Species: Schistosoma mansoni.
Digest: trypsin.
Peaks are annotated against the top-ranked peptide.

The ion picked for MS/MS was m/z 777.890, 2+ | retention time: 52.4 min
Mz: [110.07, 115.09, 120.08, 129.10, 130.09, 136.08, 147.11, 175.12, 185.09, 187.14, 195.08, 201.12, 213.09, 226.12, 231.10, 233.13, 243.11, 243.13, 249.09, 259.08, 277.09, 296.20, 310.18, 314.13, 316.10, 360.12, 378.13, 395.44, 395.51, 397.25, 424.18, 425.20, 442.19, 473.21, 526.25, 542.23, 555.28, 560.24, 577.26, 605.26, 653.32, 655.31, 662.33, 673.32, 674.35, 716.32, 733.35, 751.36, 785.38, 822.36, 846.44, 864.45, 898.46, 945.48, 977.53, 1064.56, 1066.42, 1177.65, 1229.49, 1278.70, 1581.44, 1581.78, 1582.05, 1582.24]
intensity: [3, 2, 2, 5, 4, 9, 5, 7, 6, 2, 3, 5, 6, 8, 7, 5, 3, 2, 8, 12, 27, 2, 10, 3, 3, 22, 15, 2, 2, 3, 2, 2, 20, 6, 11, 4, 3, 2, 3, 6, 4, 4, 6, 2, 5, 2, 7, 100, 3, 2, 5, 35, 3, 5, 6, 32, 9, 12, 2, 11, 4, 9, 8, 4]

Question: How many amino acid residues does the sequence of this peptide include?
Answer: Residue count: 13.

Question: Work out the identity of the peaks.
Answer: 147.11 = y1 +K, 310.18 = y2 +Y, 425.20 = y3 +D, 526.25 = y4 +T, 751.36 = y6 +PQ, 864.45 = y7 +L, 977.53 = y8 +I, 1064.56 = y9 +S, 1177.65 = y10 +L, 1278.70 = y11 +T, 277.09 = b2 +M(ox)E, 378.13 = b3 +T, 129.10 = y1-H2O, 130.09 = y1-NH3, 733.35 = y6-H2O, 846.44 = y7-H2O, 213.09 = b2-CH4SO, 259.08 = b2-H2O, 314.13 = b3-CH4SO, 360.12 = b3-H2O, 473.21 = b4-H2O, 560.24 = b5-H2O, 673.32 = b6-H2O, 249.09 = a2, 201.12 = LS internal, 226.12 = PQ internal, 231.10 = ET internal, 442.19 = PQTD internal, 605.26 = PQTDY internal, 136.08 = Y immonium

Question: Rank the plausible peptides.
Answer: M(ox)ETLSILPQTDYK (99%)